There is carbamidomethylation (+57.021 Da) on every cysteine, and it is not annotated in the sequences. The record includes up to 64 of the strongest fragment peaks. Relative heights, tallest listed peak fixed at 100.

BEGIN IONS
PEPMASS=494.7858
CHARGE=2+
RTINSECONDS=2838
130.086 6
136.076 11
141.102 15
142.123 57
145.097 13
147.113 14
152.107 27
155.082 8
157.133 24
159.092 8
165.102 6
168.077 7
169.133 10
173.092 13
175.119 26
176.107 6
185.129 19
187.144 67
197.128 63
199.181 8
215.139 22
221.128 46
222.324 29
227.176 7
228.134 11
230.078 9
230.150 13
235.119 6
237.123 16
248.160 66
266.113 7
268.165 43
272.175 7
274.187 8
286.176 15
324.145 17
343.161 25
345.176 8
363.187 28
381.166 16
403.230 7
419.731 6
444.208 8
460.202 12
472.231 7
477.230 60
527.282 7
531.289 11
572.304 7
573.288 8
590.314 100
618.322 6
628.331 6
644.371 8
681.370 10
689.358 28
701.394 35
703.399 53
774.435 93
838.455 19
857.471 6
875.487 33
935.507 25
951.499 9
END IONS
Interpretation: LTAILNDTK - very strong
Mods: none; Theoretical neutral mass: 987.5601 Da; Intensity explained: 63%; Cleavages seen: 8 of 8; Taxon: Cajanus cajan; Order not shown by the fragments: none
Fragment assignments: 130.086 (y1-17), 145.097 (int. TA-28), 147.113 (y1), 155.082 (int. TA-18), 157.133 (int. AI-28), 173.092 (int. TA), 185.129 (int. AI), 187.144 (a2), 197.128 (b2-18), 199.181 (int. IL-28), 215.139 (b2), 227.176 (int. IL), 228.134 (int. LN), 230.078 (int. ND), 230.150 (y2-18), 248.160 (y2), 268.165 (b3-18), 286.176 (b3), 343.161 (int. LND), 345.176 (y3-18), 363.187 (y3), 444.208 (int. LNDT), 460.202 (y4-17), 477.230 (y4), 572.304 (y5-18), 573.288 (y5-17), 590.314 (y5), 703.399 (y6), 774.435 (y7), 857.471 (y8-18), 875.487 (y8)

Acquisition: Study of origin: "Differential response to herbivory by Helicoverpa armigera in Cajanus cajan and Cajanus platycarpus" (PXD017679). Sample species: Cajanus cajan. Sample details: material: leaf. Protein digestion was performed with trypsin. What were the spectra measured on? Q Exactive HF.